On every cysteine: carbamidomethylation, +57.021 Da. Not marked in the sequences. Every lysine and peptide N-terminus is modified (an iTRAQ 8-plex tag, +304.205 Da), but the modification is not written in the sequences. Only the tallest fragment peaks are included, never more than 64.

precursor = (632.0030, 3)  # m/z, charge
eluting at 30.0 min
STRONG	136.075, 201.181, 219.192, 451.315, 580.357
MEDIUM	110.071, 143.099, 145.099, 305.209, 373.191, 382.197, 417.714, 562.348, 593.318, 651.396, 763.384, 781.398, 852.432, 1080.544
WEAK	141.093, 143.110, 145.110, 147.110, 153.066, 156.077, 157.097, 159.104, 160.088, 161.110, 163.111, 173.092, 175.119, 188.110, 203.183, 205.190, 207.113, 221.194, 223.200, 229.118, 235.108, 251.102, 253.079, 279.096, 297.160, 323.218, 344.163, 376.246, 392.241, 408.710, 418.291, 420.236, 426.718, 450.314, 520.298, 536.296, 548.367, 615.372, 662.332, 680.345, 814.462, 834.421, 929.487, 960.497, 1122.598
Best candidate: SSGGSTALDYAEK
ID confidence: secure, 99%
Not ruled out: none in contention
Formula: C67[13C]14H132N20[15N]2O29
Error: -3.7 ppm
Share of listed intensity explained: 54%
Bonds covered: 11 of 12
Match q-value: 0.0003
Species: Penaeus vannamei
Order not shown by the fragments: S2-G3
Peak identities: 136.08 = Y immonium; 173.09 = TA internal; 207.11 = YA-CO internal; 229.12 = LD internal; 235.11 = YA internal; 251.10 = DY-CO internal; 279.10 = DY internal; 305.21 = tag ion; 392.24 = b1; 451.32 = y1; 536.30 = b3; 562.35 = y2-H2O; 580.36 = y2; 593.32 = b4; 651.40 = y3; 662.33 = b5-H2O; 680.35 = b5; 763.38 = b6-H2O; 781.40 = b6; 814.46 = y4; 834.42 = b7-H2O; 852.43 = b7; 929.49 = y5; 1080.54 = b9

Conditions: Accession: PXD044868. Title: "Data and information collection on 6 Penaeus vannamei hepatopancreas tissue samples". Sample: Penaeus vannamei. Recorded for this sample: material: hepatopancreas; treatment: white spot syndrome virus infection; time: 12 h post infection. Protease for the digest: trypsin. Instrument: Q Exactive HF.